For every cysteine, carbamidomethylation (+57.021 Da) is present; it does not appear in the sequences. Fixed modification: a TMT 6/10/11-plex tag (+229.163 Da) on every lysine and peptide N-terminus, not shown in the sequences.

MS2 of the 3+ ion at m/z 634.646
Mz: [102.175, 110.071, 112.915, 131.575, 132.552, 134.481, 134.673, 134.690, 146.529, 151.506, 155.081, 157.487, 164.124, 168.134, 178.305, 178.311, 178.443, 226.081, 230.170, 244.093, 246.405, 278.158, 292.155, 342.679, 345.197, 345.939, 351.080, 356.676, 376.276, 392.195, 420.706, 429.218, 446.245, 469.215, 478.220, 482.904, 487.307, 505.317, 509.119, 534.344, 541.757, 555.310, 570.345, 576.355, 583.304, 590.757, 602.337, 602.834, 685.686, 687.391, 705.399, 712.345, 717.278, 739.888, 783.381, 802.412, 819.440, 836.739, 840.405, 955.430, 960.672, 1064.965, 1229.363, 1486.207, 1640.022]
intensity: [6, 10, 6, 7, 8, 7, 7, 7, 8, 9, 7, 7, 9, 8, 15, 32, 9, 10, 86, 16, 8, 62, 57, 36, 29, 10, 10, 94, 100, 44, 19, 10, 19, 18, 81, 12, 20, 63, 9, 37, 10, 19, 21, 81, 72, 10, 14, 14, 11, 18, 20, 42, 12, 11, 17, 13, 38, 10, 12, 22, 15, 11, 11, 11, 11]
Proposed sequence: DTHEAGDQNEAEK
Conf.: near certain, 99%
Elemental formula: C72[13C]8H126N20[15N]2O31 | Monoisotopic mass: 1900.9168 Da | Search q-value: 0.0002 | Neutral mass: 1900.916 Da | Cleavage: one end was not made by the enzyme
Fragment assignments: 376.276 (y1) | 505.317 (y2) | 576.355 (y3) | 705.399 (y4) | 819.440 (y5) | 345.197 (b1) | 446.245 (b2) | 583.304 (b3) | 292.155 (b3²⁺) | 712.345 (b4) | 356.676 (b4²⁺) | 783.381 (b5) | 392.195 (b5²⁺) | 840.405 (b6) | 420.706 (b6²⁺) | 955.430 (b7) | 478.220 (b7²⁺) | 487.307 (y2-H2O) | 687.391 (y4-H2O) | 802.412 (y5-NH3) | 469.215 (b7-H2O²⁺) | 590.757 (b9-NH3²⁺) | 555.310 (a3) | 244.093 (int DQ) | 110.071 (Imm-H) | 230.170 (tag ion)

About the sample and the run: The sample was obtained from Mus musculus. Experimental condition: material: jejunal tissue. Peptides were generated by digestion with trypsin. Acquisition details: instrument Orbitrap Fusion Lumos, fragmentation HCD.